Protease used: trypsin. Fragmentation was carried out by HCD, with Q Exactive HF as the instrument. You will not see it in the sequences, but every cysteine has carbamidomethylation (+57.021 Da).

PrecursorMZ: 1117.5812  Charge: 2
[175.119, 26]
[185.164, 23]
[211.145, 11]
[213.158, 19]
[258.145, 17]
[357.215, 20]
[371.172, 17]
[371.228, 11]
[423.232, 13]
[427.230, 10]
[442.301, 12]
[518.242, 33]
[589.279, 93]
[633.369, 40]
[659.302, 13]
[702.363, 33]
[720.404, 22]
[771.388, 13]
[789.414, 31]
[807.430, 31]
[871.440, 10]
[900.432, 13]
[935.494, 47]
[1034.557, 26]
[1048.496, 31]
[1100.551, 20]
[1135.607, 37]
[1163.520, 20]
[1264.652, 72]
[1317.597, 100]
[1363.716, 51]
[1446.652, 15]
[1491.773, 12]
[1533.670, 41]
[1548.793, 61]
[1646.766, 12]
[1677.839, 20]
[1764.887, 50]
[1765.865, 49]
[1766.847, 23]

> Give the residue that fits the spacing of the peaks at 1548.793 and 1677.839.
Observed difference: 129.046. Matching residue: glutamate (E). Residue mass: 129.043.

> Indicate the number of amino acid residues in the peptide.
Its length is 21 residues.

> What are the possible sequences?
IVSGISEGQVETVQSSPITFR
How sure: 99%

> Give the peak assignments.
1264.652 (y(11)); 1548.793 (y(14)); 1363.716 (y(12)); 1764.887 (y(16)); 935.494 (y(8)); 633.369 (y(5)); 1135.607 (y(10)); 789.414 (y(7)-H2O); 807.430 (y(7)); 1034.557 (y(9)); 175.119 (y(1)); 185.164 (a(2)); 720.404 (y(6)); 357.215 (b(4)); 1677.839 (y(15)); 213.158 (b(2)); 258.145 (internal SGI); 423.232 (y(3)); 1491.773 (y(13)); 211.145 (internal PI); 871.440 (b(9))